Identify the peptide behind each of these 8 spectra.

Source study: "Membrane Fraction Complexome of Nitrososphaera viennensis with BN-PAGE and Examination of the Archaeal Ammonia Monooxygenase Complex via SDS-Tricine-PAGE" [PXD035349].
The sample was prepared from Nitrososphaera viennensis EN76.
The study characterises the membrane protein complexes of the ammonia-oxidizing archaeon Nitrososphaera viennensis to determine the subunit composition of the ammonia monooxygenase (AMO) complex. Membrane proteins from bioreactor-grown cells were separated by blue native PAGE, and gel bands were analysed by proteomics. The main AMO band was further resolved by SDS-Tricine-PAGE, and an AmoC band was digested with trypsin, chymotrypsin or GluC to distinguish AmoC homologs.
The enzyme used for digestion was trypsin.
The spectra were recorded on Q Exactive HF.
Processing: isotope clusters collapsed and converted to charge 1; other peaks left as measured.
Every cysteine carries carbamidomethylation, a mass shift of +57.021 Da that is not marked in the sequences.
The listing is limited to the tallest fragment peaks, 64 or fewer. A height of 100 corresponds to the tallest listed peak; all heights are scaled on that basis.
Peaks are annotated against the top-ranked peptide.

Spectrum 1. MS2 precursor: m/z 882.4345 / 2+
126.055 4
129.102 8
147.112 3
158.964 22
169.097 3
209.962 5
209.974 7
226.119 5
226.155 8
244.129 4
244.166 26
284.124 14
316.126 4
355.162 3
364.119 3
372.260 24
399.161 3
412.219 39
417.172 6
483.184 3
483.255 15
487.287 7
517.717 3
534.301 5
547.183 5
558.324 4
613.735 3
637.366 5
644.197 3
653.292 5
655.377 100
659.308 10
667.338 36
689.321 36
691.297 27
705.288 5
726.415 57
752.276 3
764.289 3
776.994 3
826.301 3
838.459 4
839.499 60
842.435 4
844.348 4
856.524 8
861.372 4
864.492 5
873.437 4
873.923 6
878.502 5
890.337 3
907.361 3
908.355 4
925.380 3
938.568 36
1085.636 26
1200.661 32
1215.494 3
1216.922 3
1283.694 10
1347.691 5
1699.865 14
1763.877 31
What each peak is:
147.112 y1
244.166 y2
372.260 y3
487.287 y4
558.324 y5
655.377 y6
726.415 y7
839.499 y8
938.568 y9
1085.636 y10
1200.661 y11
1347.691 y12
316.126 b4
417.172 b5
826.301 b8
925.380 b9
129.102 y1-H2O
226.155 y2-H2O
637.366 y6-H2O
1283.694 y12-CH4SO
399.161 b5-H2O
547.183 b6-NH3
861.372 b9-CH4SO
907.361 b9-H2O
873.437 precursor-H2O^2
873.923 precursor-NH3^2
169.097 int(AP)
244.129 int(DK)
284.124 int(PAD)
355.162 int(APAD)
364.119 int(TM(+15.99)D)
412.219 int(PADK)
Peptide call: GSGNTM(+15.99)DFVLAPADKPK
Estimated probability: 99%
Lower-ranked matches: -
Mods: oxidation on M6
Protein: Uncharacterized protein (NVIE_014240, A0A060HGA7)
Protein positions: 294-310

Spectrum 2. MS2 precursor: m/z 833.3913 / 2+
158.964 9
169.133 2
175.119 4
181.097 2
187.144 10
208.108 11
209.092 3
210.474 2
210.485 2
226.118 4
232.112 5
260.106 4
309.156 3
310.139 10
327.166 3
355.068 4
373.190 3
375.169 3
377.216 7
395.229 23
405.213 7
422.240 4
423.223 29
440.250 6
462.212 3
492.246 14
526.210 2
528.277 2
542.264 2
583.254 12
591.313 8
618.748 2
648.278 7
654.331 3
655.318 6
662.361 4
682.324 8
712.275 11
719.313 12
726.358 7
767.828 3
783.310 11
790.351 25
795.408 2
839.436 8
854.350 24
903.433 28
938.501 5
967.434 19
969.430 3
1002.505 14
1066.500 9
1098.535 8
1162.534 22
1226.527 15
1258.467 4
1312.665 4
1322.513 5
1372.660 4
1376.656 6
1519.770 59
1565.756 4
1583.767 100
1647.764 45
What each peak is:
175.119 y1
526.210 y4
712.275 y6
783.310 y7
854.350 y8
967.434 y9
1066.500 y10
1226.527 y11
226.118 b2
327.166 b3
440.250 b4
462.212 y4-CH4SO
648.278 y6-CH4SO
719.313 y7-CH4SO
790.351 y8-CH4SO
903.433 y9-CH4SO
1002.505 y10-CH4SO
1162.534 y11-CH4SO
1376.656 y13-CH4SO
208.108 b2-H2O
209.092 b2-NH3
309.156 b3-H2O
310.139 b3-NH3
422.240 b4-H2O
423.223 b4-NH3
583.254 b5-NH3
682.324 b6-NH3
795.408 b7-NH3
373.190 int(ICV)
375.169 int(TIC)
Peptide call: QPTICVIAAGEM(+15.99)GM(+15.99)R
Estimated probability: 99%
Lower-ranked matches: -
Mods: oxidation on M12 and oxidation on M14
Protein: Large ribosomal subunit protein uL1 (rpl1p, A0A060HL59)
Protein positions: 68-82

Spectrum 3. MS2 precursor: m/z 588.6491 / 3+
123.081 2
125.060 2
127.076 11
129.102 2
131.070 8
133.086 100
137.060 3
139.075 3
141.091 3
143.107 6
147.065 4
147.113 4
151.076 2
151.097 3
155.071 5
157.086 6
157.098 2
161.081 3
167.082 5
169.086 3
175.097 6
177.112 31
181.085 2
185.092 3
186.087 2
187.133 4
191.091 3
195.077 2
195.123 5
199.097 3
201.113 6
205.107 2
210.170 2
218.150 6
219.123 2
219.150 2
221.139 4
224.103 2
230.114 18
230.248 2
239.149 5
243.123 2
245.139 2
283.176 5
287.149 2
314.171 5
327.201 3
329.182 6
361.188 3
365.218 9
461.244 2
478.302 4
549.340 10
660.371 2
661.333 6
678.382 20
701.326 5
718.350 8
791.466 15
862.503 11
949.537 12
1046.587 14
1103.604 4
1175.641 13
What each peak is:
147.113 y1
218.150 y2
365.218 y3
478.302 y4
549.340 y5
678.382 y6
791.466 y7
862.503 y8
949.537 y9
1046.587 y10
1103.604 y11
230.114 b2
329.182 b3
661.333 b6
718.350 b7
129.102 y1-H2O
660.371 y6-H2O
701.326 b7-NH3
314.171 int(AIE)
361.188 int(VFN)
Peptide call: TQVFNAGPSAIEALFAK
Estimated probability: 99%
Lower-ranked matches: -
Mods: none
Protein: ABC uptake transporter, substrate-binding protein (NVIE_024150, A0A060HND3)
Protein positions: 88-104

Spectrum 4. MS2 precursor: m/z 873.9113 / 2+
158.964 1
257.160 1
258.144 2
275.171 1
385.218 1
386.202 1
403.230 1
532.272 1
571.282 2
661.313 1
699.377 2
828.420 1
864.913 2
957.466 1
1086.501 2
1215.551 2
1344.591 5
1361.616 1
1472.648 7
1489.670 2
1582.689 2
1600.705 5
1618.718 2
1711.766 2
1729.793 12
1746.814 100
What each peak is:
275.171 y2
403.230 y3
532.272 y4
661.313 y5
571.282 b5
699.377 b6
828.420 b7
957.466 b8
1086.501 b9
1215.551 b10
1344.591 b11
1472.648 b12
1600.705 b13
257.160 y2-H2O
258.144 y2-NH3
385.218 y3-H2O
386.202 y3-NH3
1582.689 b13-H2O
1746.814 precursor
Peptide call: REGVEKEEEEEQQK
Estimated probability: 99%
Lower-ranked matches: -
Mods: none
Protein: NADH-quinone oxidoreductase subunit J (nuoJ, A0A060HIP7)
Protein positions: 161-174

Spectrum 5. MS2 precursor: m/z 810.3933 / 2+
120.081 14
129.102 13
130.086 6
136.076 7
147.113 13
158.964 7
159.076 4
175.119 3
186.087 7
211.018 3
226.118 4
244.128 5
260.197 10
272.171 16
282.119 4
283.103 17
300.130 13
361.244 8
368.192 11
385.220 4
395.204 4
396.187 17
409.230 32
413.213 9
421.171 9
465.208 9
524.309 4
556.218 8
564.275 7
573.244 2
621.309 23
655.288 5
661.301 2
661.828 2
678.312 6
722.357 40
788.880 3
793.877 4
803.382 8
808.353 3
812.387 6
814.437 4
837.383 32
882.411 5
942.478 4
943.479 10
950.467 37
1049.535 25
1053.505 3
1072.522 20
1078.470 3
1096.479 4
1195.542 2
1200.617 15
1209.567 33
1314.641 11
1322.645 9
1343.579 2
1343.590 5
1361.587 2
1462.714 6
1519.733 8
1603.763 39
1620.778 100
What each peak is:
147.113 y1
260.197 y2
361.244 y3
524.309 y4
942.478 y8
1314.641 y11
159.076 b2
421.171 b4
678.312 b6
1096.479 b10
129.102 y1-H2O
130.086 y1-NH3
1053.505 y9-H2O
722.357 y12-H2O^2
1078.470 b10-H2O
120.081 immonium F
136.076 immonium Y
Peptide call: TGFDKEESTTYTIK
Estimated probability: 99%
Lower-ranked matches: -
Mods: none
Protein: Uncharacterized protein (NVIE_028890, A0A060HPV5)
Protein positions: 73-86

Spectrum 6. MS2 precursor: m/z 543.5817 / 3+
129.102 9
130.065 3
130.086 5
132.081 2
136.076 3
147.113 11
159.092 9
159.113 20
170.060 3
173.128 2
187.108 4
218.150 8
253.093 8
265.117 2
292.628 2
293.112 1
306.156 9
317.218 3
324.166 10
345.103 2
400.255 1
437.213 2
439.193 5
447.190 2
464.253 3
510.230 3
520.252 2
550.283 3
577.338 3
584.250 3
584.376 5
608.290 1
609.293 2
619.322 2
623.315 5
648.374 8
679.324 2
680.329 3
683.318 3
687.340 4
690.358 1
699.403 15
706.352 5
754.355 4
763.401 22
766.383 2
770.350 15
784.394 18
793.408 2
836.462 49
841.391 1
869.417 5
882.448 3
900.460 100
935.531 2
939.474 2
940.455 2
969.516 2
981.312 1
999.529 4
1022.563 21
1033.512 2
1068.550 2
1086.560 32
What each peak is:
147.113 y1
550.283 y6
687.340 y7
784.394 y8
129.102 y1-H2O
130.086 y1-NH3
187.108 y2-NH3
766.383 y8-H2O
159.092 immonium W
Peptide call: WTNDDNVPHSATSGK
Estimated probability: 90%
Lower-ranked matches: -
Mods: none
Protein: Blue (Type 1) copper domain-containing protein (NVIE_029580, A0A060HUZ2)
Protein positions: 105-119

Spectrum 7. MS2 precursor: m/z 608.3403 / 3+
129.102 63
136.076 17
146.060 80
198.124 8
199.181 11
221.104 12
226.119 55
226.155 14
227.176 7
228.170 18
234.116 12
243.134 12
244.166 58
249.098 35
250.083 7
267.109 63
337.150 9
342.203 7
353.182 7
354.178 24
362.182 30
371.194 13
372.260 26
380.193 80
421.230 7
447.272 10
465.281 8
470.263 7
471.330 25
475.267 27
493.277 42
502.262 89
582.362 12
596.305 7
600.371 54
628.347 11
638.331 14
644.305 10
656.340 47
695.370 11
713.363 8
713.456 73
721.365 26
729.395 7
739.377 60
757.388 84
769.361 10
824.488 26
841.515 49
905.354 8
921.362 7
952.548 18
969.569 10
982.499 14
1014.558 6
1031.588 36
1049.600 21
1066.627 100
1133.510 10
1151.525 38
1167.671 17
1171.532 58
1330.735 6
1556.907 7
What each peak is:
244.166 y2
372.260 y3
471.330 y4
600.371 y5
713.456 y6
841.515 y7
969.569 y8
1066.627 y9
1167.671 y10
1330.735 y11
1556.907 y13
267.109 b2
380.193 b3
493.277 b4
656.340 b5
757.388 b6
982.499 b8
129.102 y1-H2O
226.155 y2-H2O
582.362 y5-H2O
824.488 y7-NH3
952.548 y8-NH3
1049.600 y9-NH3
249.098 b2-H2O
362.182 b3-H2O
475.267 b4-H2O
638.331 b5-H2O
739.377 b6-H2O
465.281 a4
628.347 a5
729.395 a6
198.124 int(PQ-CO)
199.181 int(LI-CO)
226.119 int(PQ)
227.176 int(LI)
228.170 int(VK)
243.134 int(LE)
342.203 int(LEV)
353.182 int(QLE-H2O)
354.178 int(PQQ)
371.194 int(QLE)
470.263 int(QLEV)
596.305 int(PQQLE)
695.370 int(PQQLEV)
136.076 immonium Y
Peptide call: EHLIYTPQQLEVKPK
Estimated probability: 99%
Lower-ranked matches: -
Mods: none
Protein: NADH-quinone oxidoreductase subunit I (nuoI, A0A060HFL4)
Protein positions: 135-149

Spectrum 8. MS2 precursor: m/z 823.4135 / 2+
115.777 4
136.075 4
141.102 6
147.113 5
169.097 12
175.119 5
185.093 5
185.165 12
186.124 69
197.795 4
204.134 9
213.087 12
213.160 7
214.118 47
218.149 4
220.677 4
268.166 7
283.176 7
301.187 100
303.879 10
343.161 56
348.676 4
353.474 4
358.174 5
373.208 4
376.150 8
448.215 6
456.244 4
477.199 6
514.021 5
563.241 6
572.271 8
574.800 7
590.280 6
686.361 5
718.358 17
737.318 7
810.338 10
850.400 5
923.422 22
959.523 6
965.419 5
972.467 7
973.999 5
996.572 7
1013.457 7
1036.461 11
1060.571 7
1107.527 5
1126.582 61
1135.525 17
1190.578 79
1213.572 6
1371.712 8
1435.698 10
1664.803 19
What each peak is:
175.119 y1
448.215 y4
810.338 y8
923.422 y9
1190.578 y12
214.118 b2
343.161 b3
456.244 b4
1126.582 y12-CH4SO
186.124 a2
268.166 int(LPG)
Peptide call: NVELPGILSGM(+15.99)AGSER
Estimated probability: 90%
Lower-ranked matches: -
Mods: oxidation on M11
Protein: ABC efflux transporter, ATP-binding protein (NVIE_028580, A0A060HVQ3)
Protein positions: 124-139